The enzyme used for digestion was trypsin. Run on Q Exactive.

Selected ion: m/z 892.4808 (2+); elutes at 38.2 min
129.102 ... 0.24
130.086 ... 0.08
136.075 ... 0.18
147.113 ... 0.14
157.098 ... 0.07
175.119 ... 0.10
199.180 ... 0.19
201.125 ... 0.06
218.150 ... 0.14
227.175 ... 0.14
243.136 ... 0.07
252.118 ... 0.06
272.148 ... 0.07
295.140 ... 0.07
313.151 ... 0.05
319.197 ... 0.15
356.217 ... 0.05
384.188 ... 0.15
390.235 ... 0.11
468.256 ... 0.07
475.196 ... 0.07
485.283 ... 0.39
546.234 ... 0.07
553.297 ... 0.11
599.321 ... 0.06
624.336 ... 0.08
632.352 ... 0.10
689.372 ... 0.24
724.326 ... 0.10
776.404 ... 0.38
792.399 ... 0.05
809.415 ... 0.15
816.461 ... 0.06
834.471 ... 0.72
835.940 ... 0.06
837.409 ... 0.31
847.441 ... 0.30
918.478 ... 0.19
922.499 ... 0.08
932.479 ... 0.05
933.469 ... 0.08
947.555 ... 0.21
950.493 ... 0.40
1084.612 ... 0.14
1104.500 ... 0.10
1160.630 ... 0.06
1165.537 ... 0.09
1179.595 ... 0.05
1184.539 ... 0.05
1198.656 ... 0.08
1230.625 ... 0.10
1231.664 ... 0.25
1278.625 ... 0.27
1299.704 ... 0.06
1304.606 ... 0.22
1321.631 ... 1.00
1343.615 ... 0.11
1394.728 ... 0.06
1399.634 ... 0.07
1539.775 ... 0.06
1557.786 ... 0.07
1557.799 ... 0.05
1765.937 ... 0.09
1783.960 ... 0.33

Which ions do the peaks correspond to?
m/z 834.471: y8
m/z 950.493: b8
m/z 1783.960: precursor
m/z 837.409: b7
m/z 1231.664: b11
m/z 129.102: y1-H2O
m/z 947.555: y9
m/z 199.180: a2
m/z 136.075: Imm-Y
m/z 809.415: a7
m/z 319.197: y3
m/z 1084.612: y10
m/z 147.113: y1
m/z 227.175: b2
m/z 218.150: y2
m/z 390.235: y4
m/z 553.297: y5
m/z 933.469: b8-NH3
m/z 130.086: y1-NH3
m/z 922.499: a8
m/z 624.336: y6
m/z 1198.656: y11
m/z 1557.786: y14
m/z 243.136: internal LE
m/z 835.940: y15^2
m/z 1299.704: y12
m/z 1394.728: b12
m/z 201.125: y2-NH3
m/z 1160.630: b10
m/z 816.461: y8-H2O
m/z 1539.775: y14-H2O
m/z 932.479: b8-H2O
m/z 356.217: b3

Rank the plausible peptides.
ILEETNHLPLAYATAK, probability 99%